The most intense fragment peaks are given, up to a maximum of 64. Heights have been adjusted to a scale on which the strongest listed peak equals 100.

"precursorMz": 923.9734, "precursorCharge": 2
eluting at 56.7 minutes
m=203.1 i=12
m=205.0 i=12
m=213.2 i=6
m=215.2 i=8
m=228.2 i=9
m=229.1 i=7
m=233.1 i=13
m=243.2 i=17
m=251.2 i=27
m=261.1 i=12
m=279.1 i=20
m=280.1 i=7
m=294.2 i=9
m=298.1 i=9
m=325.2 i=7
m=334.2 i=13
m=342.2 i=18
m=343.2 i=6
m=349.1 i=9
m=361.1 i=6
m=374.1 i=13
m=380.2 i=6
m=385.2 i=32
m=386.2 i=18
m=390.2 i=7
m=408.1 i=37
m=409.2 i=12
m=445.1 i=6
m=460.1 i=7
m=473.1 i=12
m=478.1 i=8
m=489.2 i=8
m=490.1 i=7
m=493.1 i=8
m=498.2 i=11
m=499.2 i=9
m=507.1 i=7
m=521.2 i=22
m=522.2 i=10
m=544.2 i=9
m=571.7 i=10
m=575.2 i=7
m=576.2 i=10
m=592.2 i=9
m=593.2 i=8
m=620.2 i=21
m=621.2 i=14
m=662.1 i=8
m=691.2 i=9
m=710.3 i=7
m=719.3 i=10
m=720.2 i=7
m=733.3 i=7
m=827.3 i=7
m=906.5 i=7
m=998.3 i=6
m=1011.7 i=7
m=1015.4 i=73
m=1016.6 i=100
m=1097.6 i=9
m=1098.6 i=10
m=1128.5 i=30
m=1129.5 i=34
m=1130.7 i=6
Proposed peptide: FMELVVLPNISNEADR [99%]
Modifications: none | Calculated mass: 1845.9295 Da | Mass error: +1.5 ppm | Explained intensity: 36% | Backbone bonds with an ion: 8 of 15 | Observed mass: 1845.932 Da | Order not shown by the fragments: F1-M2, P8-I10, S11-E13, A14-R16
Peak assignments:
- 1015.4: y9
- 408.1: b3
- 1128.5: y10
- 251.2: a2
- 521.2: b4
- 620.2: b5
- 279.1: b2
- 409.2: b3 isotope
- 261.1: b2-H2O
- 473.1: y4-NH3
- 522.2: b4 isotope
- 719.3: b6
- 691.2: y6
- 493.1: a4
- 390.2: b3-H2O
- 380.2: a3
- 361.1: y3

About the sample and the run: Organism of origin: Bacillus subtilis subsp. subtilis NCIB 3610 = ATCC 6051 = DSM 10. Sample details: strain: NCIB 3610; material: pellicle biofilm cells; time: 28 h. Digestion: trypsin. Fragmented by HCD. Fragments were measured at unit resolution, so match them within 0.5 m/z.